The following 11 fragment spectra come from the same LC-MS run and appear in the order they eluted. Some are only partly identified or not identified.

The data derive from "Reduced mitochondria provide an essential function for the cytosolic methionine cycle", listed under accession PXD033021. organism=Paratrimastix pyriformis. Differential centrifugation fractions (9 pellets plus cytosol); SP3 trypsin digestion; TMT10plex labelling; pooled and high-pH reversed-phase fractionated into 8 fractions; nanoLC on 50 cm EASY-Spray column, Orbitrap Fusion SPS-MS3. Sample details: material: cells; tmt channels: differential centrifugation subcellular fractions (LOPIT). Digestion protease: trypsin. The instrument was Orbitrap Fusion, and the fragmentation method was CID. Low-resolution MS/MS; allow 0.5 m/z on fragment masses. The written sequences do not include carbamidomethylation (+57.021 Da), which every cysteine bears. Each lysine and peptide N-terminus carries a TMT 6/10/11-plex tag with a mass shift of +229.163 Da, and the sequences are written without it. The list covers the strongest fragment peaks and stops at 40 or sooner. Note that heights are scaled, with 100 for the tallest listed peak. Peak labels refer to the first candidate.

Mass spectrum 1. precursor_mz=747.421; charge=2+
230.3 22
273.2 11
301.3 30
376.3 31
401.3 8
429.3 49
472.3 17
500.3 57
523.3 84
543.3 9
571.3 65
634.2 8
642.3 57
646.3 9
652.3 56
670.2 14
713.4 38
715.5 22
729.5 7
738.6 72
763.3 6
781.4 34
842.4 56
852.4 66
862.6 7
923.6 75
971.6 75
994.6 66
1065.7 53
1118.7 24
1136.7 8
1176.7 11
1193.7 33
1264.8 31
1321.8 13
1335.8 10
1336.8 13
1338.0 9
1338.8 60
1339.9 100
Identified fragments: 376.3 = y(1), 523.3 = y(2), 652.3 = y(3), 781.4 = y(4), 852.4 = y(5), 923.6 = y(6), 994.6 = y(7), 1065.7 = y(8), 1193.7 = y(9), 301.3 = b(1), 429.3 = b(2), 500.3 = b(3), 571.3 = b(4), 642.3 = b(5), 713.4 = b(6), 842.4 = b(7), 971.6 = b(8), 1118.7 = b(9), 634.2 = y(3)-H2O, 763.3 = y(4)-H2O, 1176.7 = y(9)-NH3, 273.2 = a(1), 401.3 = a(2), 472.3 = a(3), 543.3 = a(4), 738.6 = prec-H2O 2+
Top candidate: AQAAAAEQ(deam)FK
Conf.: 0.99

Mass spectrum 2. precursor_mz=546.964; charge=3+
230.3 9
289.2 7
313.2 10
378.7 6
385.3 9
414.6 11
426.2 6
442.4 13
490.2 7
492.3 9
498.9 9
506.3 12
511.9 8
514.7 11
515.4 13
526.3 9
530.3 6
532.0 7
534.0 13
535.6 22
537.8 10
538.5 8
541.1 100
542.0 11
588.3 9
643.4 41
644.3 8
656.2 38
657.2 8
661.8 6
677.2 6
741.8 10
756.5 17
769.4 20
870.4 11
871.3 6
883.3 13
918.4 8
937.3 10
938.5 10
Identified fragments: 289.2 = y(2), 426.2 = y(3), 656.2 = y(5), 769.4 = y(6), 385.3 = y(6) 2+, 883.3 = y(7), 442.4 = y(7) 2+, 498.9 = y(8) 2+, 515.4 = b(3), 643.4 = b(4), 756.5 = b(5), 870.4 = b(6), 492.3 = b(7) 2+, 644.3 = b(4) iso1, 657.2 = y(5) iso1, 871.3 = b(6) iso1
Top candidate: ALTQLNLDDHNR
Conf.: 0.99

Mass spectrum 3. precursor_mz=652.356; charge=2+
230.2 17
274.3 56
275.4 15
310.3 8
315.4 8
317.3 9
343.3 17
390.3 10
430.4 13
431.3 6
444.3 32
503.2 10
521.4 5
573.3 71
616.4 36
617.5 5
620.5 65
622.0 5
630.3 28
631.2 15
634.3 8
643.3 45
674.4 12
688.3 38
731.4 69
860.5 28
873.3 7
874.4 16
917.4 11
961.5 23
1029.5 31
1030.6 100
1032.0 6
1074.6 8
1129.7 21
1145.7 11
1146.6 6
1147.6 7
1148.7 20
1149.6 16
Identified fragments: 274.3 = y(2), 573.3 = y(5), 688.3 = y(6), 961.5 = y(9), 343.3 = b(1), 616.4 = b(4), 731.4 = b(5), 917.4 = b(7), 1030.6 = b(8), 1129.7 = b(9), 315.4 = a(1), 444.3 = y(4) or b(2), 860.5 = b(6) or y(8), 643.3 = prec-H2O 2+, 617.5 = b(4) iso1
Top candidate: LTGDDQ(deam)GIVR
Conf.: 0.95

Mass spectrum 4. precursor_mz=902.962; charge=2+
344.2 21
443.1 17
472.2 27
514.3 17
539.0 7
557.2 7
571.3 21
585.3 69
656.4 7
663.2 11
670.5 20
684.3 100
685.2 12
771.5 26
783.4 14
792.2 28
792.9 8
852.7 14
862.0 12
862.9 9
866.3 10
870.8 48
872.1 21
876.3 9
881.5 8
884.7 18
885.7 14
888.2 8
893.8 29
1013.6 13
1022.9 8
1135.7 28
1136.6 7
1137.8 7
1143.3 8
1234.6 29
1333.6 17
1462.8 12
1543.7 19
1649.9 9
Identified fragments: 663.2 = y(6), 792.2 = y(7), 1234.6 = y(11), 1333.6 = y(12), 1462.8 = y(13), 472.2 = b(2), 571.3 = b(3), 670.5 = b(4), 783.4 = b(5), 1013.6 = b(7), 1543.7 = b(12), 881.5 = b(6)-NH3, 893.8 = prec-H2O 2+
Top candidate: LQ(deam)VVIDDENSAESR
Conf.: 0.95

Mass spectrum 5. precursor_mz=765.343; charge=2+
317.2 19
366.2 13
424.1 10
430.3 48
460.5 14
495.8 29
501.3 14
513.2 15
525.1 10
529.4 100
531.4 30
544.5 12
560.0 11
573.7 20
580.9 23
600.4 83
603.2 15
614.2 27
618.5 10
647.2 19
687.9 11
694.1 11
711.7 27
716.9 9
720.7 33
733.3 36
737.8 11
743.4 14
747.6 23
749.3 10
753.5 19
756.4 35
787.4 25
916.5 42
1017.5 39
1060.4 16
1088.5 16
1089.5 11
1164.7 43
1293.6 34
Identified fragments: 366.2 = y(3), 513.2 = y(4), 614.2 = y(5), 743.4 = y(6), 787.4 = b(6), 916.5 = b(7), 1017.5 = b(8), 1164.7 = b(9), 1293.6 = b(10), 317.2 = a(1), 756.4 = prec-H2O 2+
Top candidate: DAAGGWETFEM(ox)A
Conf.: 0.99

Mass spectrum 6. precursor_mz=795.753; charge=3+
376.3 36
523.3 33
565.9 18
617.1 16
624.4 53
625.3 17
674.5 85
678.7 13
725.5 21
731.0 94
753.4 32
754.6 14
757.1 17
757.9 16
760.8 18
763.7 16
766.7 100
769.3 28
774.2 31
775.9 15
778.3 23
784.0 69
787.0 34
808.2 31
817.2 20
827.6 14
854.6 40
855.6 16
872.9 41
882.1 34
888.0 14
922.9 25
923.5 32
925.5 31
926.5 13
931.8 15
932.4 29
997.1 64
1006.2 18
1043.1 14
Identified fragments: 376.3 = y(1), 523.3 = y(2), 624.4 = y(3), 753.4 = y(4), 854.6 = y(5), 925.5 = y(6), 997.1 = y(15) 2+, 617.1 = b(8) 2+, 674.5 = b(9) 2+, 731.0 = b(10) 2+, 766.7 = b(11) 2+, 817.2 = b(12) 2+, 932.4 = b(14) 2+, 625.3 = y(3) iso1, 855.6 = y(5) iso1, 926.5 = y(6) iso1
Top candidate: YPLHFN(deam)ETDLATETFK
Conf.: 0.85
Could also be: other [0.15]

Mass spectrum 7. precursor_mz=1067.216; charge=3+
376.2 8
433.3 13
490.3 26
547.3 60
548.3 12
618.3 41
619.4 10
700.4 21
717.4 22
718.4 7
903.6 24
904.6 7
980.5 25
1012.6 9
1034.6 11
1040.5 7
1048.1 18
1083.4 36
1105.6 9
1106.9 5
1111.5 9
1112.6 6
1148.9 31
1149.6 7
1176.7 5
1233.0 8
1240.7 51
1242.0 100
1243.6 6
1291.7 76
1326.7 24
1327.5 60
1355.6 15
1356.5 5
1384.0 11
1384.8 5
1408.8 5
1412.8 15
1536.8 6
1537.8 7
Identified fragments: 376.2 = y(1), 433.3 = y(2), 490.3 = y(3), 547.3 = y(4), 618.3 = y(5), 717.4 = y(6), 903.6 = y(7), 1034.6 = y(8), 1105.6 = y(9), 1176.7 = y(10), 980.5 = y(18) 2+, 700.4 = b(5), 1040.5 = b(8), 1111.5 = b(9), 1240.7 = b(10), 1408.8 = b(12), 1537.8 = b(13), 1012.6 = b(18) 2+, 1048.1 = b(19) 2+, 1083.4 = b(20) 2+, 1148.9 = b(21) 2+, 1242.0 = b(22) 2+, 1291.7 = b(23) 2+, 1327.5 = b(24) 2+, 1355.6 = b(25) 2+, 1384.0 = b(26) 2+, 1412.8 = b(27) 2+, 1233.0 = b(22)-H2O 2+, 548.3 = y(4) iso1, 619.4 = y(5) iso1, 718.4 = y(6) iso1, 904.6 = y(7) iso1, 1112.6 = b(9) iso1
Top candidate: IGTAQPDQAEPAQ(deam)GTAQEAAMWVAGGGK
Conf.: 0.50
Could also be: IGTAQPDQAEPAQGTAQ(deam)EAAMWVAGGGK [0.40]

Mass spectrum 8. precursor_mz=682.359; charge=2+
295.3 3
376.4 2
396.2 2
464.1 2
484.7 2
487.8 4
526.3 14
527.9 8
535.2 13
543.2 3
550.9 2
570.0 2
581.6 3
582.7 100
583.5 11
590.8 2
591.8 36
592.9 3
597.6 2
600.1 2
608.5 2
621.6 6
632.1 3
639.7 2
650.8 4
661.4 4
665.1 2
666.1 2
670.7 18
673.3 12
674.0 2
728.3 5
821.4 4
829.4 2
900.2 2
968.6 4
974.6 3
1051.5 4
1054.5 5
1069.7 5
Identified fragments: 295.3 = y(2), 396.2 = y(3), 543.2 = y(4), 829.4 = y(8), 535.2 = b(3), 821.4 = b(7), 968.6 = b(8), 1069.7 = b(9), 526.3 = y(4)-NH3, 1051.5 = b(9)-H2O, 673.3 = prec-H2O 2+
Top candidate: YAAGTGAFTLY
Conf.: 0.80
Could also be: other [0.20]

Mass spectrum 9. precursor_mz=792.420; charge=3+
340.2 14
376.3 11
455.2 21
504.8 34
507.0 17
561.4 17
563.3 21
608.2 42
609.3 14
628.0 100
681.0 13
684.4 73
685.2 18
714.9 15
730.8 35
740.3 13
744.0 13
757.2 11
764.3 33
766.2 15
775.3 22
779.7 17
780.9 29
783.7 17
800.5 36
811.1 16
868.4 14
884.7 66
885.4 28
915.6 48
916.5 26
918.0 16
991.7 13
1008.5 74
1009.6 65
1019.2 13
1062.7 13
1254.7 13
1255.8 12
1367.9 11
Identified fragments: 340.2 = y(3), 608.2 = y(6), 764.3 = y(7), 1008.5 = y(9), 504.8 = y(9) 2+, 561.4 = y(10) 2+, 730.8 = y(13) 2+, 800.5 = b(6), 915.6 = b(7), 507.0 = b(8) 2+, 563.3 = b(9) 2+, 1254.7 = b(10), 628.0 = b(10) 2+, 1367.9 = b(11), 684.4 = b(11) 2+, 884.7 = b(14) 2+, 609.3 = y(6) iso1, 916.5 = b(7) iso1, 1255.8 = b(10) iso1
Top candidate: ELASAVDPIEIPFRPGNSSF
Conf.: 0.90

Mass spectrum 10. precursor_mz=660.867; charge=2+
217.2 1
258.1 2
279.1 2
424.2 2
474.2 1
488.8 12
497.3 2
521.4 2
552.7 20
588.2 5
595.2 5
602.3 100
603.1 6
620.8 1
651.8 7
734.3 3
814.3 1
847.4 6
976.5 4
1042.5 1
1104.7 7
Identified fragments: 734.3 = b(4), 847.4 = b(5), 1104.7 = b(7), 488.8 = b(6) 2+ or y(8) 2+, 651.8 = prec-H2O 2+
Top candidate: DFELLEQVV
Conf.: 0.90

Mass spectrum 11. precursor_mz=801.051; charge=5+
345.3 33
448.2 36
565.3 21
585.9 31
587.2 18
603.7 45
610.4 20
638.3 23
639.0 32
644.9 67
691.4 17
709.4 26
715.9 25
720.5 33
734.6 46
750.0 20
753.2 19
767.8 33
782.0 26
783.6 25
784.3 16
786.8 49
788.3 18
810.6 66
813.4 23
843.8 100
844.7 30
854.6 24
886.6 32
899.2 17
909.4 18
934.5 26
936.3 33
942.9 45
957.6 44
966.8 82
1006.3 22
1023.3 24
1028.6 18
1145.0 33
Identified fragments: 345.3 = y(3), 734.6 = y(6), 934.5 = y(8), 639.0 = y(12) 2+, 966.8 = b(13) 2+, 753.2 = b(16) 3+, 810.6 = b(18) 3+, 843.8 = b(19) 3+, 1023.3 = b(25) 3+, 587.2 = y(5) or b(1), 786.8 = y(15) 2+ or b(17) 3+, 942.9 = b(22) 3+ or b(4)
Top candidate: KLEIHHEGDDVTVPDLTAVPVTAVATVFELIGR at M+1
Conf.: 0.35
Could also be: M(ox)VEEVDKLKVGLPWAEGVSLTPMPEADK [0.05]; other [0.60]
The evidence is split between these peptides.